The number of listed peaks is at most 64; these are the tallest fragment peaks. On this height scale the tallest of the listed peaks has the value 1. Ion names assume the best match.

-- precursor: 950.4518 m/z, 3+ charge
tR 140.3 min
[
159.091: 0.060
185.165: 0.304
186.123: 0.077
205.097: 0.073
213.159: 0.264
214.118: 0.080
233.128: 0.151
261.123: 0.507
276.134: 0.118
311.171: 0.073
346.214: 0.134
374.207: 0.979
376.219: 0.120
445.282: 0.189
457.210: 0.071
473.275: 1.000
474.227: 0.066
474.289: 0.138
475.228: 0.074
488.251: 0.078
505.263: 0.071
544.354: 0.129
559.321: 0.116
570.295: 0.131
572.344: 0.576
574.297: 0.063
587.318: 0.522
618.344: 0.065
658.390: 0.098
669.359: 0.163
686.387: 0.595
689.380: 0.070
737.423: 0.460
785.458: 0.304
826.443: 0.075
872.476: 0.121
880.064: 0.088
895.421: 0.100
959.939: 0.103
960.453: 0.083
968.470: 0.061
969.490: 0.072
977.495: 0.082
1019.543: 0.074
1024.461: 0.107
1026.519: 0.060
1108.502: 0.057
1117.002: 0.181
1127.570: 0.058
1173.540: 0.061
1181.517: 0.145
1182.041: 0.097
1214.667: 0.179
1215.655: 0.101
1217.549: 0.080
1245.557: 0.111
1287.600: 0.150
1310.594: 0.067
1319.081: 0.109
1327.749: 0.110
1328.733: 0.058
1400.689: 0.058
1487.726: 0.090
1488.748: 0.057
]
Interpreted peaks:
376.219  y(3)+
505.263  y(4)+
618.344  y(5)+
689.380  y(6)+
826.443  y(7)+
1026.519  y(9)+
1127.570  y(10)+
1287.600  y(11)+
1400.689  y(12)+
1487.726  y(13)+
895.421  y(16)++
959.939  y(17)++
1024.461  y(18)++
1117.002  y(20)++
1181.517  y(21)++
1245.557  y(23)++
1319.081  y(24)++
213.159  b(2)+
1108.502  y(20)-NH3++
1310.594  y(24)-NH3++
185.165  a(2)+
276.134  FGA internal
Leading candidate: LVFGAEGQEENSTSIC(+57.02)TAEHALETQK 90%
PTMs: carbamidomethylation on C16
Molecular formula: C119H189N33O46S
Cleavages seen: 17 of 25
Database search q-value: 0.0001
Taxon: Aquifex aeolicus
Precursor neutral mass: 2848.334 Da

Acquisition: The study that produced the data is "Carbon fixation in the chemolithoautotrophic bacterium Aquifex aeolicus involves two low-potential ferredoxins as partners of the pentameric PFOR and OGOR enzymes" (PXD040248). The sample material stems from Aquifex aeolicus. The proteins had been digested by trypsin. MS/MS on Q Exactive, fragmentation by HCD.